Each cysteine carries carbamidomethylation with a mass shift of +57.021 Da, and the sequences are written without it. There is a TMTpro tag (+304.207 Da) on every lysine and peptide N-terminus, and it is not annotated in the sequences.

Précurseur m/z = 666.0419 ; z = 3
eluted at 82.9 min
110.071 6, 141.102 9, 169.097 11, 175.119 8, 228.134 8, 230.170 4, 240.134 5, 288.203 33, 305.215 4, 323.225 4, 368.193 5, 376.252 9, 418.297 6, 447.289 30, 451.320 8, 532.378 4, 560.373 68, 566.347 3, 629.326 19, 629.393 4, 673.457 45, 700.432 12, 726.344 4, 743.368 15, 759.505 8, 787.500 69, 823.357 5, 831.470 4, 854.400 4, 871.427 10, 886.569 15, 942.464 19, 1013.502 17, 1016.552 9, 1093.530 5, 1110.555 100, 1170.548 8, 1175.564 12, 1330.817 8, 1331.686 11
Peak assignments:
141.102 internal PA-CO
169.097 internal PA
175.119 y1+
228.134 internal LN
240.134 internal PAA
288.203 y2+
305.215 whole tag
368.193 internal PAAQ
376.252 b1+
447.289 b2+
532.378 a3+
560.373 b3+
629.326 y5+
673.457 b4+
726.344 y6-NH3+
743.368 y6+
759.505 a5+
787.500 b5+
854.400 y7-NH3+
871.427 y7+
886.569 b6+
942.464 y8+
1013.502 y9+
1093.530 y10-NH3+
1110.555 y10+
Best hit: AAILNVPAAQNPEDLR, probability 0.99
Modifications: only the fixed ones; Molecular formula: C81[13C]7H147N23[15N]2O27; Theoretical neutral mass: 1995.1074 Da; Backbone bonds with an ion: 13 of 15; Residues whose order the peaks leave open: P12-D14

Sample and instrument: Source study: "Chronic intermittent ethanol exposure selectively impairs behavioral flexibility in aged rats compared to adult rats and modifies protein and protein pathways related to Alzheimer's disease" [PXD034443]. Sample: Rattus norvegicus. The sample: material: hippocampus; time: young adult (8 weeks old at start); tmt mix: ethanol gavage and water gavage rats; fraction: 4. Protein digestion was performed with trypsin. Spectrometer: Q Exactive HF.